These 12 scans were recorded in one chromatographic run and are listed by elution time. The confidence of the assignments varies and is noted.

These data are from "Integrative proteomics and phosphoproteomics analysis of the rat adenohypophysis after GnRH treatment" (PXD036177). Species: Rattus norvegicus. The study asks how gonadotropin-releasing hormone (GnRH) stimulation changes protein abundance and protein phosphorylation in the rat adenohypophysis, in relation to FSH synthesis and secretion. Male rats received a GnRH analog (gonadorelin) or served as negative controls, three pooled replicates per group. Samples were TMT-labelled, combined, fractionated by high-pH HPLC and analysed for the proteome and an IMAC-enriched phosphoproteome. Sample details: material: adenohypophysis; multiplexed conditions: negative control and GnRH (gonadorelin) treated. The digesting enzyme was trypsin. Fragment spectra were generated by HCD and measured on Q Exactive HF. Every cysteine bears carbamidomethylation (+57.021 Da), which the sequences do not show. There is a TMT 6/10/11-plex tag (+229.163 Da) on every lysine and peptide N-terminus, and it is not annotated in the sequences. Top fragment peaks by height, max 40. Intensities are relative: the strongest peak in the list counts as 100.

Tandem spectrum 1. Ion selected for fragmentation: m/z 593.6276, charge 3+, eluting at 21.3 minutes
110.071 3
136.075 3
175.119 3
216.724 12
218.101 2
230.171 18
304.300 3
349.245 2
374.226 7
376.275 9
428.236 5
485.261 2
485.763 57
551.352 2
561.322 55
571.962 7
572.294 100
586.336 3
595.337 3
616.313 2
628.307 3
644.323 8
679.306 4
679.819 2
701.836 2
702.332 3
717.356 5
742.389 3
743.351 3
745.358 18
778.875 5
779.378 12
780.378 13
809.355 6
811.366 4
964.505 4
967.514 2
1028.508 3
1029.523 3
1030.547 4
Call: no reliable match
Neutral mass: 1777.861 Da

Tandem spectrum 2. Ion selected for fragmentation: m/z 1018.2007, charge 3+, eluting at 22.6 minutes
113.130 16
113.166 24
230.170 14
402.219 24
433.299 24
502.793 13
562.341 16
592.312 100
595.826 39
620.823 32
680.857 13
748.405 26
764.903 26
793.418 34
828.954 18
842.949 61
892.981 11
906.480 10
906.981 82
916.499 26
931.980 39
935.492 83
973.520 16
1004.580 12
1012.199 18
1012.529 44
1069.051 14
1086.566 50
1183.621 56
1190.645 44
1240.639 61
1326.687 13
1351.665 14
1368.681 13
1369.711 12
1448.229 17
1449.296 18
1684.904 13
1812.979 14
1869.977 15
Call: none found
Neutral mass: 3051.580 Da

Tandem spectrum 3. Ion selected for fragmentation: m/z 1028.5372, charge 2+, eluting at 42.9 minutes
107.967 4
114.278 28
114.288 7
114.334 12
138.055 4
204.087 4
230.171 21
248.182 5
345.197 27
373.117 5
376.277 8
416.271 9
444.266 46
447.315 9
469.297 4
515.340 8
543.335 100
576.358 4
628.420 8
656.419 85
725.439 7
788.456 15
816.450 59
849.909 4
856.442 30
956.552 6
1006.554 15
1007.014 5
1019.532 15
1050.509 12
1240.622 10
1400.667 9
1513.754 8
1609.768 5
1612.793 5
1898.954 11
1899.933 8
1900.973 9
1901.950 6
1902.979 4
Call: DVVICPDTSLEEAK plus a sodium ion in place of a proton (+21.982 Da), site not determined (high)
Neutral mass: 2055.060 Da
Explained peaks:
543.335	b3
656.419	b4
816.450	b5
444.266	b2
856.442	y13++
345.197	b1
230.171	intact tag
1019.532	p-H2O++
788.456	a5
1006.554	y7
1050.509	b7
1240.622	y9
1400.667	y10
416.271	a2
447.315	y2
515.340	a3
376.277	y1
628.420	a4
1513.754	y11
1612.793	y12
1609.768	b12
576.358	y3

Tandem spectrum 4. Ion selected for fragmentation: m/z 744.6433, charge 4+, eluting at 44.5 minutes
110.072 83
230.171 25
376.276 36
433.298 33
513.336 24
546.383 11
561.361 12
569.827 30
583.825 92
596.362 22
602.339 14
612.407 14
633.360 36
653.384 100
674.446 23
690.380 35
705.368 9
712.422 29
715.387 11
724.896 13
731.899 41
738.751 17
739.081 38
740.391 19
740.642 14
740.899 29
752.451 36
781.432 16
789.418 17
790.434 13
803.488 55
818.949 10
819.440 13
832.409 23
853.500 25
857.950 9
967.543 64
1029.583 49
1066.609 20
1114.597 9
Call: ELVLSNNDFHEAGIHTLCQGLK + a sodium ion in place of a proton (+21.982 Da) (site open) (low)
Neutral mass: 2974.544 Da
Explained peaks:
110.072	immonium H
376.276	y1
740.899	p-NH3++++ 13C2
230.171	intact tag
674.446	y4
740.391	p-NH3++++
789.418	y12++
740.642	p-NH3++++ 13C
546.383	y3
857.950	y13++
1114.597	b8

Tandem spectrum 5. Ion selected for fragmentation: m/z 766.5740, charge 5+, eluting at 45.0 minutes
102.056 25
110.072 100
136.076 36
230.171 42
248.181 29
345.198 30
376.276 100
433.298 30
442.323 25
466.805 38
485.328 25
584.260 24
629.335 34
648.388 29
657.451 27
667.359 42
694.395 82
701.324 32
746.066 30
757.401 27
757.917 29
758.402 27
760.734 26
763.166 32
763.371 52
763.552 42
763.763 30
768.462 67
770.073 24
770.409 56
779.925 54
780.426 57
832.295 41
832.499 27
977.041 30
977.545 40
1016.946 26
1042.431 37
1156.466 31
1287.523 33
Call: TKPFPWGDGNHTLFHNPHMNPLPTGYEDE + a sodium ion in place of a proton (+21.982 Da) (site open) (low)
Neutral mass: 3827.834 Da
Explained peaks:
110.072	immonium H
694.395	b8++
780.426	b10++ 13C
770.409	b16+++ 13C
779.925	b10++
763.371	p-NH3^5 13C
230.171	intact tag
832.295	y7
466.805	b4++
1042.431	y9
136.076	immonium Y
1287.523	y11
763.166	p-NH3^5
1156.466	y10
1016.946	y17++
102.056	immonium E
770.073	b16+++

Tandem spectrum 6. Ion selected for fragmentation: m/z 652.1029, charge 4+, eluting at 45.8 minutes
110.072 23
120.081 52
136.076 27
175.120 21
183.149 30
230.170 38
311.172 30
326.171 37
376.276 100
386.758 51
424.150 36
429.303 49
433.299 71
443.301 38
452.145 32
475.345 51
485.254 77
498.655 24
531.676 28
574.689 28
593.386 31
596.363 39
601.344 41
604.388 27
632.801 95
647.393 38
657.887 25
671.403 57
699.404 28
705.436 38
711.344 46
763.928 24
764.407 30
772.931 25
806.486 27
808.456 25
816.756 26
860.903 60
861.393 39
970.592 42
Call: no confident match
Neutral mass: 2604.382 Da

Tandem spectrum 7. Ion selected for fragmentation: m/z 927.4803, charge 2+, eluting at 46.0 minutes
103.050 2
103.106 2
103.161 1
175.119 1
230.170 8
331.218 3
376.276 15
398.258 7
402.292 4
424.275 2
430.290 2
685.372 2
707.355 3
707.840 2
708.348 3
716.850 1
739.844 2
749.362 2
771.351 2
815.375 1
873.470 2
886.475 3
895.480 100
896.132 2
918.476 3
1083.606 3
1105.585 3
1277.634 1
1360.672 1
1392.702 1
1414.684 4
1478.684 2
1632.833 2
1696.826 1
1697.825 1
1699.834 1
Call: TVM[+15.9949]GDFAQFVDK + a sodium ion in place of a proton (+21.982 Da) (site open) (low)
Neutral mass: 1852.946 Da
Explained peaks:
895.480	p-CH4SO++
376.276	y1
230.170	intact tag
1414.684	b11-CH4SO
402.292	a2
918.476	p-H2O++
331.218	b1
707.355	b5-CH4SO
1083.606	y7
430.290	b2
1478.684	b11
771.351	b5
1360.672	y10-CH4SO
1277.634	y9

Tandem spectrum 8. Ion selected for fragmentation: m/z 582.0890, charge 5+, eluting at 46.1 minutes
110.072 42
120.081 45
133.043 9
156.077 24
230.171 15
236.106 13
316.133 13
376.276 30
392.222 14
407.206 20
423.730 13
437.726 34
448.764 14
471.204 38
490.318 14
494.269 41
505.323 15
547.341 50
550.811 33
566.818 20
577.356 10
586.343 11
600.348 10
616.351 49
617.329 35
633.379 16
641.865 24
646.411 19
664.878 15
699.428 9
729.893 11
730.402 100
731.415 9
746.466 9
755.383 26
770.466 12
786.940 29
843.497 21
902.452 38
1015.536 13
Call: FLSHCLLVTLACHHPGDFTPAM[+15.9949]H (moderate); alternatively FLSHCLLVTLACHHPGDFTP[+15.9949]AMH (very low)
The doubt is over which residue is modified.
Neutral mass: 2905.409 Da
Explained peaks under the best match:
120.081	immonium F
110.072	immonium H
494.269	b6++
471.204	y4
437.726	b5++
550.811	b7++
641.865	b9-H2O++
156.077	y1
407.206	y4-CH4SO
230.171	intact tag
236.106	y4++
316.133	PAM[+15.9949] internal
600.348	b8++
577.356	b3
133.043	immonium C(cam)

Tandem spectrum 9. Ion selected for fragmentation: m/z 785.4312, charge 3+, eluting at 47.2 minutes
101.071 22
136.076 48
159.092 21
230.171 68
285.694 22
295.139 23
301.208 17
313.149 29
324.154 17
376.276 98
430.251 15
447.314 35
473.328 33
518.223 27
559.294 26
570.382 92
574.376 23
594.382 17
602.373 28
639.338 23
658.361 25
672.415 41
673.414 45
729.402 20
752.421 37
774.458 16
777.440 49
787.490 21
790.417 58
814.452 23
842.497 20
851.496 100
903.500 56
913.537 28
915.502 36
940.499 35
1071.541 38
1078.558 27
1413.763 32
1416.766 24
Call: YM[+15.9949]VLVPSQLYTET[-18.0106]PEK (low); alternatively YM[+15.9949]VLVPSQLYTE[-18.0106]TPEK (very low); alternatively YM[+15.9949]VLVPSQLYT[-18.0106]ETPEK (very low)
The doubt is over which residue is modified.
Neutral mass: 2353.272 Da
Explained peaks under the best match:
851.496	b5
376.276	y1
230.171	intact tag
136.076	immonium Y
752.421	b4
915.502	y6
313.149	PSQ internal
602.373	y3
1078.558	y7
639.338	b3
295.139	PSQ-H2O internal
814.452	y5
101.071	immonium Q
787.490	b5-CH4SO

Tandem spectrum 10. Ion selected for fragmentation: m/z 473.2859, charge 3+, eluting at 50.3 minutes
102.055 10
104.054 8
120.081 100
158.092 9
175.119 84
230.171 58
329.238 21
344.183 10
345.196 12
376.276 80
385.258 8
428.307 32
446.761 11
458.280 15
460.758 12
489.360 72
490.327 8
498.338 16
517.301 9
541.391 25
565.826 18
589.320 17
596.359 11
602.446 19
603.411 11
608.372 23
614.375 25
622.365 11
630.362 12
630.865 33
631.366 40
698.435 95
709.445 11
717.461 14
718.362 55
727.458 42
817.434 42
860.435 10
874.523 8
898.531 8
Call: VVLPMELPIR with a sodium ion in place of a proton (+21.982 Da); the site is not settled (high)
Neutral mass: 1416.836 Da
Explained peaks:
175.119	y1
230.171	intact tag
428.307	b2
541.391	b3
329.238	b1
498.338	y4
860.435	y7-NH3
158.092	y1-NH3
385.258	y3
104.054	immonium M

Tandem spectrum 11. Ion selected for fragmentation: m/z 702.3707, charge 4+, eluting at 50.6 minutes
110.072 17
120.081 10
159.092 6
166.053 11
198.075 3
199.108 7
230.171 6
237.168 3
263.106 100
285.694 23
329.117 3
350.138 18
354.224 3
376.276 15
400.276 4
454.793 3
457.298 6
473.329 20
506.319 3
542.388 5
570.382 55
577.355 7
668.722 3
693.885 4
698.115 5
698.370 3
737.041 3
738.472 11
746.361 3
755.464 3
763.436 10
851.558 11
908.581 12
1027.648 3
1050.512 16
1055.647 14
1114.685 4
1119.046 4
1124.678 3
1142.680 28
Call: YIAWPLQGWQATFGGGDHPPK with a sodium ion in place of a proton (+21.982 Da) (unlocalised) (low)
Neutral mass: 2805.454 Da
Explained peaks:
570.382	y3
285.694	y3++
473.329	y2
110.072	immonium H
376.276	y1
120.081	immonium F
763.436	b4
577.355	b3
159.092	immonium W
230.171	intact tag
698.115	p-NH3++++
1119.046	b18++
698.370	p-NH3++++ 13C
354.224	y4++
237.168	y2++
506.319	b2

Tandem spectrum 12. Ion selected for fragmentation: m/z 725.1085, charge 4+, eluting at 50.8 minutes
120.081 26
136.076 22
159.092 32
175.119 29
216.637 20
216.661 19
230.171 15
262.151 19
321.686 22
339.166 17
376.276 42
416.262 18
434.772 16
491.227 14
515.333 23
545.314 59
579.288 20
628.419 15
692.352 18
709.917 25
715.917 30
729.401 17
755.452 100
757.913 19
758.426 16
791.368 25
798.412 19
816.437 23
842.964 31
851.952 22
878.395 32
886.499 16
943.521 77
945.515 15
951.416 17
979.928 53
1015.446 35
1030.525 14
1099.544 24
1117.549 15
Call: no reliable match
Neutral mass: 2896.405 Da